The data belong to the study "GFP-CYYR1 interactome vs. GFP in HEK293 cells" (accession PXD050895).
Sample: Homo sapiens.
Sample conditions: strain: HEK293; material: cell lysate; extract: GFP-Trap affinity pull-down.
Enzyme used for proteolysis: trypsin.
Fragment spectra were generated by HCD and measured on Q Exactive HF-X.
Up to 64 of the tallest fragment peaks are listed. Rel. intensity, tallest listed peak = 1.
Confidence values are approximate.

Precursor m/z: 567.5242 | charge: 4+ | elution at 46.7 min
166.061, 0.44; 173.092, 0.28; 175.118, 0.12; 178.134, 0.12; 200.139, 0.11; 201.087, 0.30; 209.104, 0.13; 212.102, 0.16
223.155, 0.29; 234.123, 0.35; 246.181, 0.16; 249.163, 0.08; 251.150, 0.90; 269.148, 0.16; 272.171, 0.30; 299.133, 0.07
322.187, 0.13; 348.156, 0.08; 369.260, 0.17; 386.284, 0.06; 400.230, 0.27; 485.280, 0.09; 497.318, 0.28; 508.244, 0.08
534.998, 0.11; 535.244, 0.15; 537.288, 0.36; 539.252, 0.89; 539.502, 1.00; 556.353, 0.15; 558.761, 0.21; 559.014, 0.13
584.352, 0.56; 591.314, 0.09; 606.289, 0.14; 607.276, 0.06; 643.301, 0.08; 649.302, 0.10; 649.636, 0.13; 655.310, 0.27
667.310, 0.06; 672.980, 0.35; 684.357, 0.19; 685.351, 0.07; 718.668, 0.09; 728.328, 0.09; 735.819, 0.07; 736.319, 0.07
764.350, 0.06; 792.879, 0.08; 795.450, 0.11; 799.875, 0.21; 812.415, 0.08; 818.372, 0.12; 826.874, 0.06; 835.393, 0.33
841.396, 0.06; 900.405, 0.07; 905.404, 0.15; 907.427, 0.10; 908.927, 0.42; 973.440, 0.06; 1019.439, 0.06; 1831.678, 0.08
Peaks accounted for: y1 (175.118), y2 (272.171), y3 (400.230), y4 (537.288), y4 2+ (269.148), y5 (684.357), y6 (812.415), y11 2+ (764.350), y12 2+ (799.875), y13 2+ (835.393), y14 2+ (908.927), y14 3+ (606.289), y15 2+ (973.440), y15 3+ (649.302), y16 3+ (672.980), y17 3+ (718.668), y17 4+ (539.252), b2 (251.150), b3 (322.187), b12 2+ (728.328), y13-NH3 2+ (826.874), y14-NH3 2+ (900.405), a2 (223.155), int. AE-CO (173.092), int. AE (201.087), int. HA (209.104), int. AEF (348.156), y17 4+ 13C (539.502), y15 3+ 13C (649.636)
Assignment: LHAEFAAERDWEQFHQPR
ID confidence: secure, 99%
Competing matches: -
Mods: none; Calculated monoisotopic mass: 2266.0668 Da; Precursor mass error: +0.4 ppm; Matched intensity: 60%; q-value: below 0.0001; Protein match: dCTP pyrophosphatase 1 (DCTPP1, Q9H773); Residues: 37-54; Neutral mass: 2266.068 Da; Order taken from the database: E8-E12